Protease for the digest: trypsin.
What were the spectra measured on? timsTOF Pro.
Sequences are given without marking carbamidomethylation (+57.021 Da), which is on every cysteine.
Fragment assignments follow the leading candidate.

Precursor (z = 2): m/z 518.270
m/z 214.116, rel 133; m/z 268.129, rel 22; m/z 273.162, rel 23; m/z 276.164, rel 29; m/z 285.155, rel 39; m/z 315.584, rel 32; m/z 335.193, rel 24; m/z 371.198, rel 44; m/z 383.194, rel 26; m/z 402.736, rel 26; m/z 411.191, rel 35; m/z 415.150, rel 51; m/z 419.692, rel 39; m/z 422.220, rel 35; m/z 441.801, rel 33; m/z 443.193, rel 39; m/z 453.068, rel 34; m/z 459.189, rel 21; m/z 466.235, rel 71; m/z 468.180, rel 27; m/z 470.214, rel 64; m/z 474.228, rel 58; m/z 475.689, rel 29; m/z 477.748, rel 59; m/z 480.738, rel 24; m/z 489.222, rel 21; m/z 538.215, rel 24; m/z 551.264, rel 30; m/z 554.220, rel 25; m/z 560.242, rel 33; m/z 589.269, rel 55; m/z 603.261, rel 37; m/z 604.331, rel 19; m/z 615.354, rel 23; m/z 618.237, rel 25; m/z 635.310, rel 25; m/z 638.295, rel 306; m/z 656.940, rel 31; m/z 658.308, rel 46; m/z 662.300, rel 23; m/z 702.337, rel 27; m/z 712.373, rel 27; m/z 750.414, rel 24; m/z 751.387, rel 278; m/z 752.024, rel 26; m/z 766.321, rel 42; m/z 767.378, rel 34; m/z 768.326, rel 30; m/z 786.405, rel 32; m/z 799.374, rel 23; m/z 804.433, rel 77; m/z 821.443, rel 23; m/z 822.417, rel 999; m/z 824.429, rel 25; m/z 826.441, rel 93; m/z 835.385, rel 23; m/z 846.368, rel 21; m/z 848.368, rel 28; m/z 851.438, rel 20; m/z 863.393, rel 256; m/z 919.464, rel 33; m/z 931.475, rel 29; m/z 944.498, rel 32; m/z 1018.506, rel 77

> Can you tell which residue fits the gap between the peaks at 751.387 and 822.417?
A gap of 71.030 fits alanine (A), residue mass 71.037.

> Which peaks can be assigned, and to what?
- 335.19: y3
- 422.22: y4
- 551.26: y5
- 638.30: y6
- 751.39: y7
- 822.42: y8
- 214.12: b2
- 285.16: b3
- 268.13: b3-17

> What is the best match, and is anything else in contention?
NVALSESTSK
Match probability: 99%

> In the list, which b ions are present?
b2 and b3.

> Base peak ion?
The peak at m/z 822.417 is y8: the last 8 residues (ALSESTSK), charge 1+.

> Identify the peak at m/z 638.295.
The signal at m/z 638.295 corresponds to y6, namely the last 6 residues (SESTSK), charge 1+.